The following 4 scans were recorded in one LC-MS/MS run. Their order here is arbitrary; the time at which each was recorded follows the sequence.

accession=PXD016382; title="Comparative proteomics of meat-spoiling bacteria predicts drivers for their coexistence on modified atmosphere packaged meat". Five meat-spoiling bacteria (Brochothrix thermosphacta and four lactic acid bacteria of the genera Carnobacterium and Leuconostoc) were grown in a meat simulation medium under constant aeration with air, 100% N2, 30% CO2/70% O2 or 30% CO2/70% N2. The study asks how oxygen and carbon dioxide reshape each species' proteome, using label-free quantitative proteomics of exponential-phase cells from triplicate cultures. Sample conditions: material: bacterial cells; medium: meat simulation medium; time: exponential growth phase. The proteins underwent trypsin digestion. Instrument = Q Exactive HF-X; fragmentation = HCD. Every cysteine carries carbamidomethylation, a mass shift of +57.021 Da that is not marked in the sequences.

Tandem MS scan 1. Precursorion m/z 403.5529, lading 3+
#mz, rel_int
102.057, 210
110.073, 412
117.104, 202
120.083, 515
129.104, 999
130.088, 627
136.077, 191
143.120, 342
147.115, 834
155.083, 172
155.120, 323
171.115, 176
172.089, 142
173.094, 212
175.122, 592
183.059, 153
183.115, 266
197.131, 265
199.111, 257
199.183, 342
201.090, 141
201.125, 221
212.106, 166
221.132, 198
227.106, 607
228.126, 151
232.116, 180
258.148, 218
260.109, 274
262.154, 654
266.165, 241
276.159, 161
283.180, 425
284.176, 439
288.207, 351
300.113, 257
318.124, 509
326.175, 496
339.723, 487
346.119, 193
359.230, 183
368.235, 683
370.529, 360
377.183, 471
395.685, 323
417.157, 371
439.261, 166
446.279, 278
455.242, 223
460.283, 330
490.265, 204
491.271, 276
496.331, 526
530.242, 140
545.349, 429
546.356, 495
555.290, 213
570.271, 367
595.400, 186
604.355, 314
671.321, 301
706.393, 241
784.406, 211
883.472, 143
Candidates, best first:
1. VPEVLTN[Deamidated]GNHK, probability 0.98
Peak assignments: [(102.057, "immonium E"), (110.073, "immonium H"), (129.104, "y(1)-H2O"), (130.088, "y(1)-NH3"), (147.115, "y(1)"), (197.131, "b(2)"), (228.126, "y(4)(2+)"), (266.165, "y(2)-H2O"), (284.176, "y(2)"), (326.175, "b(3)"), (370.529, "y(10)(3+)"), (439.261, "internal PEVL"), (455.242, "y(4)"), (555.290, "y(10)(2+)"), (570.271, "y(5)"), (671.321, "y(6)"), (784.406, "y(7)"), (883.472, "y(8)")]
tR = 32.1 min

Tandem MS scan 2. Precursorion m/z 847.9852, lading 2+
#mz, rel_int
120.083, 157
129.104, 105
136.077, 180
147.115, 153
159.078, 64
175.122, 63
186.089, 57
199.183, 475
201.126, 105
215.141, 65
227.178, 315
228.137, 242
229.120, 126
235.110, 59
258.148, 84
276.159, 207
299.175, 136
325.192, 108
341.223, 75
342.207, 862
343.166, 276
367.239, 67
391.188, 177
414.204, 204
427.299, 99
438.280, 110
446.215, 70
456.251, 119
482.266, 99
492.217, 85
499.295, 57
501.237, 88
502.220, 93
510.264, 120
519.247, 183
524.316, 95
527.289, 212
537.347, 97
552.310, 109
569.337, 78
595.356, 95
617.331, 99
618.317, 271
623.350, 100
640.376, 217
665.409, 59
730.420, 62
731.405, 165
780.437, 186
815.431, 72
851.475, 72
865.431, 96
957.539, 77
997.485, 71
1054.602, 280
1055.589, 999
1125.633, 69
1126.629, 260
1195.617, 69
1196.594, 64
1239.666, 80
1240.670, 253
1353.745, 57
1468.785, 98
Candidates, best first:
1. LLDLNAPNIIVQN[Deamidated]EK, probability 0.99
Peak assignments: [(129.104, "y(1)-H2O"), (147.115, "y(1)"), (186.089, "internal NA"), (199.183, "a(2)"), (201.126, "internal LD-CO"), (227.178, "b(2)"), (228.137, "internal LN"), (229.120, "internal LD"), (258.148, "y(2)-H2O"), (276.159, "y(2)"), (299.175, "internal LNA"), (325.192, "internal PNI"), (341.223, "internal NII"), (342.207, "b(3)"), (343.166, "internal DLN"), (391.188, "y(3)"), (414.204, "internal DLNA"), (438.280, "internal PNII"), (456.251, "internal LDLN"), (501.237, "y(4)-H2O"), (502.220, "y(4)-NH3"), (519.247, "y(4)"), (537.347, "internal PNIIV"), (552.310, "b(5)-NH3"), (569.337, "b(5)"), (618.317, "y(5)"), (623.350, "b(6)-NH3"), (640.376, "b(6)"), (665.409, "internal PNIIVQ"), (731.405, "y(6)"), (851.475, "b(8)"), (1055.589, "y(9)"), (1126.629, "y(10)"), (1240.670, "y(11)"), (1353.745, "y(12)"), (1468.785, "y(13)")]
tR = 55.3 min

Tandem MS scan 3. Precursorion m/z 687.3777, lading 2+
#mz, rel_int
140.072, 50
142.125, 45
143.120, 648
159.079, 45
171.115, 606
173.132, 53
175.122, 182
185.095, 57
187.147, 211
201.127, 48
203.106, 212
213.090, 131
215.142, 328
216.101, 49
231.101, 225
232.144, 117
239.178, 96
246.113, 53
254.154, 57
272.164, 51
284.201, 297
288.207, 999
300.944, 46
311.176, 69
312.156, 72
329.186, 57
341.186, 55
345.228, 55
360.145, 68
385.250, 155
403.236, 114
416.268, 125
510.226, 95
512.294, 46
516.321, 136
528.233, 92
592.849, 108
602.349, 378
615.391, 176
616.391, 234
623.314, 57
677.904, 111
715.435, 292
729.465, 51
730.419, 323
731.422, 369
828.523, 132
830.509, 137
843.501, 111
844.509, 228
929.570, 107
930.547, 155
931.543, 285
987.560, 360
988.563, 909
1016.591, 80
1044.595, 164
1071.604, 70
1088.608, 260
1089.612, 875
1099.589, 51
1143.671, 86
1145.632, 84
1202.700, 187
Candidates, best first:
1. ETVDTLIWAIGR, probability 0.90
Peak assignments: [(175.122, "y(1)"), (203.106, "a(2)"), (213.090, "b(2)-H2O"), (231.101, "b(2)"), (232.144, "y(2)"), (312.156, "b(3)-H2O"), (345.228, "y(3)"), (416.268, "y(4)"), (528.233, "b(5)-H2O"), (602.349, "y(5)"), (715.435, "y(6)"), (828.523, "y(7)"), (929.570, "y(8)"), (1044.595, "y(9)"), (1143.671, "y(10)")]
tR = 60.4 min

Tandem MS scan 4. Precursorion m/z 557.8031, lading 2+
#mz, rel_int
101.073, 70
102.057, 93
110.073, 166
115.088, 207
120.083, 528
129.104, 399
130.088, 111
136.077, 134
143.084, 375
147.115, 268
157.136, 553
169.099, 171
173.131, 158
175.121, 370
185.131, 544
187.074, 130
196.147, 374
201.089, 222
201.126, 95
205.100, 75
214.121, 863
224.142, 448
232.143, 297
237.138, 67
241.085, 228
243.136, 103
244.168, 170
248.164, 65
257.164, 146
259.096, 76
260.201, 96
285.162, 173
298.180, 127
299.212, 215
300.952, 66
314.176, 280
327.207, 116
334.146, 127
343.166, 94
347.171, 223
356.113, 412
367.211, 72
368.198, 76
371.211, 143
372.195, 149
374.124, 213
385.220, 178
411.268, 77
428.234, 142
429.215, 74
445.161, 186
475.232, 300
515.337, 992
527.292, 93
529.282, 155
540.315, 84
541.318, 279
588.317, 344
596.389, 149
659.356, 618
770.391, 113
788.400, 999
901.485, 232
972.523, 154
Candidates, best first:
1. AAAIEAIQN[Deamidated]GR, probability 0.99
Peak assignments: [(101.073, "immonium Q"), (102.057, "immonium E"), (115.088, "a(2)"), (143.084, "b(2)"), (175.121, "y(1)"), (214.121, "b(3)"), (232.143, "y(2)"), (299.212, "a(4)"), (314.176, "internal AIE"), (327.207, "b(4)"), (347.171, "y(3)"), (475.232, "y(4)"), (527.292, "b(6)"), (588.317, "y(5)"), (659.356, "y(6)"), (770.391, "y(7)-H2O"), (788.400, "y(7)"), (901.485, "y(8)"), (972.523, "y(9)")]
tR = 35.3 min